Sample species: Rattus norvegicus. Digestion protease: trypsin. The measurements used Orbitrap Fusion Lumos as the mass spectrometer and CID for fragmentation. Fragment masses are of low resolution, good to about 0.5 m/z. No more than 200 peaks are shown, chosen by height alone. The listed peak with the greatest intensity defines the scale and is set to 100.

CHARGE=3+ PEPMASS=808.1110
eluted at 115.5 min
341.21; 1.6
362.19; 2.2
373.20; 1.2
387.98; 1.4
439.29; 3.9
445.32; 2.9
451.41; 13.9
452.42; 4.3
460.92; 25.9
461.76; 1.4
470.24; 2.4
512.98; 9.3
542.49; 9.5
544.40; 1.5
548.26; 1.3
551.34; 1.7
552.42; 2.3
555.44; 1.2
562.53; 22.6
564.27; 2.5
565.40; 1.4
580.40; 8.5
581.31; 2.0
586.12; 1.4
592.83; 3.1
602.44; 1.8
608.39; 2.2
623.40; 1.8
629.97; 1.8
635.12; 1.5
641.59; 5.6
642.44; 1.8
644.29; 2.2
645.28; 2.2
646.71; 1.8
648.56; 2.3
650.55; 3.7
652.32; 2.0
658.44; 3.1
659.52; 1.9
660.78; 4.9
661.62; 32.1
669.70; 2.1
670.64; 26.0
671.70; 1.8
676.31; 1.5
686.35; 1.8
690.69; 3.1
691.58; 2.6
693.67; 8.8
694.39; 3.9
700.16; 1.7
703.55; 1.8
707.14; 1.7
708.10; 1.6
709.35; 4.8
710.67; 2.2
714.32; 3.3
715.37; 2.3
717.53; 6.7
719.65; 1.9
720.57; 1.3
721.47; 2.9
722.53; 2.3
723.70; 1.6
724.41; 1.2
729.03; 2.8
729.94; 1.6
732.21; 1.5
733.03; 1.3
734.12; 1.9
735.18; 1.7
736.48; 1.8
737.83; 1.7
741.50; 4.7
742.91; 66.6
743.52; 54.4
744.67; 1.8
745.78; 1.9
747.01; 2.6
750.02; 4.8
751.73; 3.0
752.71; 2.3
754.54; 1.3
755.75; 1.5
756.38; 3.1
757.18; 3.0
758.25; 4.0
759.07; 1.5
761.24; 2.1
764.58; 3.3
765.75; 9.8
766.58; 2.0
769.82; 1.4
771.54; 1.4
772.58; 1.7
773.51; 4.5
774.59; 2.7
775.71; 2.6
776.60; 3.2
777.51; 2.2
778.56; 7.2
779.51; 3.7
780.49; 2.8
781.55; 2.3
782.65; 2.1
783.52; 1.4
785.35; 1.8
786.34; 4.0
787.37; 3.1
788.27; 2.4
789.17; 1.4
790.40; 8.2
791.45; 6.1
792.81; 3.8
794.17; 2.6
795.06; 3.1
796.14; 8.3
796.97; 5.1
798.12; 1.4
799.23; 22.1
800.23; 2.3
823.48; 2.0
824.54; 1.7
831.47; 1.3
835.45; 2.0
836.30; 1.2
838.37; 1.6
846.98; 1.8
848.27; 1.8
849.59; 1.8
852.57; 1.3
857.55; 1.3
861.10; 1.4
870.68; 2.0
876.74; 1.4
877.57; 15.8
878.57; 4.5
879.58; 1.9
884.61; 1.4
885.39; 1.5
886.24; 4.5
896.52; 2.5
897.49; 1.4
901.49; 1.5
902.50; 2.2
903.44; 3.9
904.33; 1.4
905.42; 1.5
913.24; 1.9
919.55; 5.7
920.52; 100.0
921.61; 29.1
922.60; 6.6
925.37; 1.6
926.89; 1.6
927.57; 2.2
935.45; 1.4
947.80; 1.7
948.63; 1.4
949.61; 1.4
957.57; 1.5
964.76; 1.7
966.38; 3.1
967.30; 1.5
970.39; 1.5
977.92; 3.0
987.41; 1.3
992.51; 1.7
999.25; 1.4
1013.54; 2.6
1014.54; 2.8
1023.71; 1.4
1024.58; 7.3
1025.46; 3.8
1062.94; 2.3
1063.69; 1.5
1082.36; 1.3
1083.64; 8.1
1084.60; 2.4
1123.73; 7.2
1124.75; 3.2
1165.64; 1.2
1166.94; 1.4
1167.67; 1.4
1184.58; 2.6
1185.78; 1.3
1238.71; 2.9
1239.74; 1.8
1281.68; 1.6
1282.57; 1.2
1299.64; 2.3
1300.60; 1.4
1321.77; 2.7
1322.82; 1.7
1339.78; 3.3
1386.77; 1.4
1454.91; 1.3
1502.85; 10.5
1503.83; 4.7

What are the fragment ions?
451.41 -> y1 +K[+304.2071], 580.40 -> y2 +E, 709.35 -> y3 +E, 920.52 -> y5 +PN, 460.92 -> y5 2+, 1083.64 -> y6 +Y, 542.49 -> y6 2+, 1184.58 -> y7 +T, 1299.64 -> y8 +D, 773.51 -> y10 2+ +FV, 608.39 -> b3 +[+304.2071]-FVG, 721.47 -> b4 +L, 778.56 -> b5 +G, 877.57 -> b6 +V, 1024.58 -> b7 +F, 512.98 -> b7 2+, 1123.73 -> b8 +V, 562.53 -> b8 2+, 1238.71 -> b9 +D, 1339.78 -> b10 +T, 670.64 -> b10 2+, 1502.85 -> b11 +Y, 902.50 -> y5-H2O, 661.62 -> b10-H2O 2+, 742.91 -> b11-H2O 2+, 581.31 -> y2 isotope, 779.51 -> b5 isotope, 878.57 -> b6 isotope, 921.61 -> y5 isotope, 1025.46 -> b7 isotope, 1084.60 -> y6 isotope, 1124.75 -> b8 isotope, 1185.78 -> y7 isotope, 1239.74 -> b9 isotope, 1300.60 -> y8 isotope, 1503.83 -> b11 isotope

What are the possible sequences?
[+304.2071]-FVGLGVFVDTYPNEEK[+304.2071] (99%)

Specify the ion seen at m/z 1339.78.
The signal at m/z 1339.78 is annotated b10: the first 10 residues (FVGLGVFVDT), charge 1+.

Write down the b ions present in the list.
b3, b4, b5, b6, b7, b8, b9, b10 and b11.

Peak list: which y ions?
y1, y2, y3, y5, y6, y7, y8 and y10.